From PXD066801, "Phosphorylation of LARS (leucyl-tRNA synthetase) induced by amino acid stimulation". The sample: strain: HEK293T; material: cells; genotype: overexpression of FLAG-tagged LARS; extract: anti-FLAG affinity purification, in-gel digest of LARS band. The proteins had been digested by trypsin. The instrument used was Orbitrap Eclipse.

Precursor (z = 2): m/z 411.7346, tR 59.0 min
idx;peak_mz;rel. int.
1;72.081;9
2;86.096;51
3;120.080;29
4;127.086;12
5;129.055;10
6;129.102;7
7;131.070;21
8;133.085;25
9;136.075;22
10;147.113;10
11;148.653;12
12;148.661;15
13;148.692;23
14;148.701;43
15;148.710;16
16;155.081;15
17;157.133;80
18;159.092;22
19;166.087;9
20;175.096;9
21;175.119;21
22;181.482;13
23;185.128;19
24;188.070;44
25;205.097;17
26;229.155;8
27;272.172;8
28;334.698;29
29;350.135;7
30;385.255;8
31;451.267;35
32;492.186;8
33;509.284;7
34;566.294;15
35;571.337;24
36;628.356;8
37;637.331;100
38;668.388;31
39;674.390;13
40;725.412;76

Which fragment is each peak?
- y1, 175.119
- y2, 272.172
- y3, 385.255
- y4, 571.337
- y5, 668.388
- y5^2+, 334.698
- b2, 155.081
- a2, 127.086
- imm L/I, 86.096
- imm W, 159.092

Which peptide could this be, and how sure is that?
GPPWLPR
Reliability: confident

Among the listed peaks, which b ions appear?
b2.